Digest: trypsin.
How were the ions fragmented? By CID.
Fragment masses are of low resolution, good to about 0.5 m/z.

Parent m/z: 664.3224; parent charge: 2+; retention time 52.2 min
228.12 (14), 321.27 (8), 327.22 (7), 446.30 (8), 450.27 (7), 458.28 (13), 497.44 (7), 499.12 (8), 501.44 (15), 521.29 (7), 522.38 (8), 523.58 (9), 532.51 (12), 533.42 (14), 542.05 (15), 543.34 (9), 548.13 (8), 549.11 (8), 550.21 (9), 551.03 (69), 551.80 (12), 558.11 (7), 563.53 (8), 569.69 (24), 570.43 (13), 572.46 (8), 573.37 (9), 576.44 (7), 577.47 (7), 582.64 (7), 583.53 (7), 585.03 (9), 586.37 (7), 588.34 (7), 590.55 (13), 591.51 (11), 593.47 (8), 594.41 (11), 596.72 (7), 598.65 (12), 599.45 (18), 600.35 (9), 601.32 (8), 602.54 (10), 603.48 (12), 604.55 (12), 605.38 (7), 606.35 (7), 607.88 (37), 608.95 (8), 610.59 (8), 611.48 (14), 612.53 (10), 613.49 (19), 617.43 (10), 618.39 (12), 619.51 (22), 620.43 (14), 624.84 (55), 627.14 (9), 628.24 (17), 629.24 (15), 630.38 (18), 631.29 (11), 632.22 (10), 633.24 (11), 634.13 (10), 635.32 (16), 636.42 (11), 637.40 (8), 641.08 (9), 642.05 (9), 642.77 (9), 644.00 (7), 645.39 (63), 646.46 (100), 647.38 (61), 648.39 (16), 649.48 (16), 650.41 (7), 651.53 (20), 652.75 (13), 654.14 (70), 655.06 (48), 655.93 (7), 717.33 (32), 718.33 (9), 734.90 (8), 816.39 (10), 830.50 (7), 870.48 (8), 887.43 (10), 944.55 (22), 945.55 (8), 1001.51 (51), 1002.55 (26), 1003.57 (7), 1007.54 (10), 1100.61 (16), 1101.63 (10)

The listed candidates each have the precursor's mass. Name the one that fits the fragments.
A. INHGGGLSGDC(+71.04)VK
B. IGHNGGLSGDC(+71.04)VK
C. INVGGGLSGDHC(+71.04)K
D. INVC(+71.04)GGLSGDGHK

Choice C (INVGGGLSGDHC(+71.04)K). Matched ions (b and y): 7 for A, 4 for B, 19 for C and 10 for D.

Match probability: 90%
Peak annotations:
y2: 321.27
y3: 458.28
y4: 573.37
y5: 630.38
y6: 717.33
y7: 830.50
y8: 887.43
y9: 944.55
y10: 1001.51
y10 2+: 501.44
y11: 1100.61
y11 2+: 551.03
y12 2+: 607.88
b2: 228.12
b3: 327.22
b7: 611.48
b11: 1007.54
b7-H2O: 593.47
b7-NH3: 594.41
y6 M+1: 718.33
y9 M+1: 945.55
y10 M+1: 1002.55
y11 M+1: 1101.63